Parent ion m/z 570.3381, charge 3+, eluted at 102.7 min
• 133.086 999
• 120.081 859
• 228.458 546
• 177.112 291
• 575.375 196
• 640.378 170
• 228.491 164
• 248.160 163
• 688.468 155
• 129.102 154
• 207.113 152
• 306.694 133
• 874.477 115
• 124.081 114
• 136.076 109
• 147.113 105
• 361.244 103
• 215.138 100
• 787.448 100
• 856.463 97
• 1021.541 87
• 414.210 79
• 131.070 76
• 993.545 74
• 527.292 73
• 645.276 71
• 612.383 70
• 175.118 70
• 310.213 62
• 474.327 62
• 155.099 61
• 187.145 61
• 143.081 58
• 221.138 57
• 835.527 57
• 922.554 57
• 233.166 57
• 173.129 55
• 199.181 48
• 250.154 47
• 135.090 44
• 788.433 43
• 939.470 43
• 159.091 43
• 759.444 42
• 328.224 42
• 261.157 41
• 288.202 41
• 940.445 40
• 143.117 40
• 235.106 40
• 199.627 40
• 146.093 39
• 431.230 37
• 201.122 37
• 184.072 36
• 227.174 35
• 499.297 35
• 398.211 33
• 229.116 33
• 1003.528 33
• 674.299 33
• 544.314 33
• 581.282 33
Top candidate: AADRLLFSFLTLITK, probability 99%
PTMs: none | Elemental formula: C81H133N19O21 | Calculated monoisotopic mass: 1707.9923 Da | Precursor error: +0.1 ppm | Bonds covered: 12 of 14 | Neutral mass: 1707.992 Da | Residues the ladder does not order: D3-R4
What each peak is: imm(F) 120.08, y1-H2O 129.10, b2 143.08, y1 147.11, y2 248.16, int. LTL-H2O 310.21, int. LTL 328.22, y3 361.24, b4 414.21, y4 474.33, a5 499.30, b5 527.29, y5 575.38, a6 612.38, b6 640.38, y6 688.47, b7 787.45, y7 835.53, b8-H2O 856.46, b8 874.48, y8 922.55, a9 993.55, b9-H2O 1003.53, b9 1021.54

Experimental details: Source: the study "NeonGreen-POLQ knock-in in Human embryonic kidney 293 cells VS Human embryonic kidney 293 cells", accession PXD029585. Organism: Homo sapiens. Experimental condition: strain: HEK-293T; material: nuclear extract; extract: mNeonGreen-Trap immunoprecipitation. The peptides come from proteins digested with trypsin. The spectra come from Orbitrap Exploris 480, and fragmentation was by HCD.